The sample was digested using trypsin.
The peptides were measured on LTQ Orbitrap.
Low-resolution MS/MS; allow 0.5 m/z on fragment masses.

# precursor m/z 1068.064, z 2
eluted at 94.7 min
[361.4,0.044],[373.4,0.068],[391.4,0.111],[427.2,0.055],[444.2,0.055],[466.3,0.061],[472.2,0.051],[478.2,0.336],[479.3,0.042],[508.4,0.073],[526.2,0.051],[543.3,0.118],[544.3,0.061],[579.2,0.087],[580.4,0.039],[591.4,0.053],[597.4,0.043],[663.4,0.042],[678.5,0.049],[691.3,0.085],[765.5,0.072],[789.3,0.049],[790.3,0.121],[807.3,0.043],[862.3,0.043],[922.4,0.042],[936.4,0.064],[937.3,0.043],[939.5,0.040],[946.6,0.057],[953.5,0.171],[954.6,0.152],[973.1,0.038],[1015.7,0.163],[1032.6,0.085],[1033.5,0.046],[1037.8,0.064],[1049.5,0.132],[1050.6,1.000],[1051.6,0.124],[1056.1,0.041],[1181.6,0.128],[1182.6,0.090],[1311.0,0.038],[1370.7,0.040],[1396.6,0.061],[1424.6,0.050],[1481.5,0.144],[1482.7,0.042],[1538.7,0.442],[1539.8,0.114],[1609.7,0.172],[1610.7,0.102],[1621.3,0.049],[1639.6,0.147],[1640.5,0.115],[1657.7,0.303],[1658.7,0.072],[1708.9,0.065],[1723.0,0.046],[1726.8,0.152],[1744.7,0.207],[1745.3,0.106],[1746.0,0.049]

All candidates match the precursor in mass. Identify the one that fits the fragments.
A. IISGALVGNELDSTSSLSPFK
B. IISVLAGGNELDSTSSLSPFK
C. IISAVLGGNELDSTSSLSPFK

Selected: B, IISVLAGGNELDSTSSLSPFK. Matched b and y ions by option: 15 for A, 20 for B and 17 for C.

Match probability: 99%
Peak assignments: 391.4 y(3) | 478.2 y(4) | 479.3 y(4) iso1 | 508.4 b(5)-H2O | 579.2 b(6)-H2O | 580.4 b(6)-H2O iso1 | 591.4 y(5) | 597.4 b(6) | 678.5 y(6) | 765.5 y(7) | 807.3 b(9)-H2O | 953.5 y(9) | 1049.5 b(11)-H2O | 1050.6 b(11)-NH3 | 1051.6 b(11)-NH3 iso1 | 1181.6 y(11) | 1370.7 b(14) | 1424.6 y(13) | 1481.5 y(14) | 1482.7 y(14) iso1 | 1538.7 y(15) | 1539.8 y(15) iso1 | 1609.7 y(16) | 1610.7 y(16) iso1 | 1657.7 b(17) | 1658.7 b(17) iso1 | 1723.0 y(17) | 1726.8 b(18)-H2O | 1744.7 b(18)